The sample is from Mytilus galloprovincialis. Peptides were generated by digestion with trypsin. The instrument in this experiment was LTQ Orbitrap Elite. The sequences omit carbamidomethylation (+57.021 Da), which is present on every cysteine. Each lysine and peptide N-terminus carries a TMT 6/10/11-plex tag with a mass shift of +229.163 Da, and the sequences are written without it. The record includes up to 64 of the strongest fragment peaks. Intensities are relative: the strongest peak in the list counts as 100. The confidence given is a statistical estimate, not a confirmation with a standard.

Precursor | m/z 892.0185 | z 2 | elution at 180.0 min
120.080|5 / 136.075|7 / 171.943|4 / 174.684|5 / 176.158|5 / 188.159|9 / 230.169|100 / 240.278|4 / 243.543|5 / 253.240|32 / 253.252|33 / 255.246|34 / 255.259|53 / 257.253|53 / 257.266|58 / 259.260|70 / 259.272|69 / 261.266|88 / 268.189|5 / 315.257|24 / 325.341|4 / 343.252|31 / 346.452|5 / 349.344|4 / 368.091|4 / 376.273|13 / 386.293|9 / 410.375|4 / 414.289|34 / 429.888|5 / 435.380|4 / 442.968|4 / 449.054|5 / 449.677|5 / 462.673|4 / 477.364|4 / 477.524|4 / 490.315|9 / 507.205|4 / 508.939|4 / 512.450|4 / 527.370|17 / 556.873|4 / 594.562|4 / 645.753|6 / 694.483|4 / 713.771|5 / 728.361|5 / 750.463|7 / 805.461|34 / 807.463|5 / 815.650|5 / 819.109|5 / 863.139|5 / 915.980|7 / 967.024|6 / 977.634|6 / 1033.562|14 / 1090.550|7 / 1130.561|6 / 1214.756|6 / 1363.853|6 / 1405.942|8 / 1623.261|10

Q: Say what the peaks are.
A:
376.273,y1+
490.315,y2+
750.463,y4+
343.252,b1+
414.289,b2+
527.370,b3+
805.461,b5+
1033.562,b7+
315.257,a1+
386.293,a2+
507.205,int YDID
120.080,immonium F
136.075,immonium Y
230.169,tag ion

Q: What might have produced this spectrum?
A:
#1 LAIYDIDLFNK [99%]